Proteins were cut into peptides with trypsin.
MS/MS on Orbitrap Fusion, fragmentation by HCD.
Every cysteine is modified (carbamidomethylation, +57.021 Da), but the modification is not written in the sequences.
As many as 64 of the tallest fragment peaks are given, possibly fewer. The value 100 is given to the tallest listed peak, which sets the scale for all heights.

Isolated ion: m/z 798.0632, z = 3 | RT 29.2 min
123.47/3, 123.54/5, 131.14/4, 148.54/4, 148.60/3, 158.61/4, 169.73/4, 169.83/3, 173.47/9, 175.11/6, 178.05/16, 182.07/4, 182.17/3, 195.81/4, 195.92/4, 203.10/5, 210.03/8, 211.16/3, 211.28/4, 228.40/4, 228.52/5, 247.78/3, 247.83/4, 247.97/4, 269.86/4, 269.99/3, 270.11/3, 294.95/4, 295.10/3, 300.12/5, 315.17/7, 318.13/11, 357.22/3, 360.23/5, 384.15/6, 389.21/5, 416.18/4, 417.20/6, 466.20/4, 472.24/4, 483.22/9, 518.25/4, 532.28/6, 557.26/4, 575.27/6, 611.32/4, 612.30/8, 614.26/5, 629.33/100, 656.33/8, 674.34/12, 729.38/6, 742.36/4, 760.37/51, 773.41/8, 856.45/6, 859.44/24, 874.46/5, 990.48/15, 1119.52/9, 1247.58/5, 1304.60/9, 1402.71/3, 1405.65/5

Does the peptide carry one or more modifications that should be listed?
No, there is none to report.

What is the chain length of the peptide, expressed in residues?
It has 24 residues.

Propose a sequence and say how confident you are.
1. TTDVTGVVTLTGGAEMVMPGDNVK [almost certain]

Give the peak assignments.
y3 360.23, y5 532.28, y6 629.33, y6^2 315.17, y7 760.37, y8 859.44, y9 990.48, y10 1119.52, y12 1247.58, y13 1304.60, y14 1405.65, b2 203.10, b3 318.13, b4 417.20, b5 518.25, b6 575.27, b7 674.34, b8 773.41, b9 874.46, b15 1402.71, y6-H2O 611.32, y6-NH3 612.30, y7-H2O 742.36, b3-H2O 300.12, b6-H2O 557.26, b7-H2O 656.33, b9-H2O 856.45, a2 175.11, a4 389.21, int(PGD) 270.11, int(VTGV) 357.22, int(PGDN) 384.15, int(PGDNV) 483.22

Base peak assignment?
The peak at m/z 629.33 is y6: the last 6 residues (PGDNVK), charge 1+.

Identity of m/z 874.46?
m/z 874.46 is labelled b9, which refers to the first 9 residues (TTDVTGVVT), charge 1+.

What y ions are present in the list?
y3, y5, y6, y7, y8, y9, y10, y12, y13 and y14.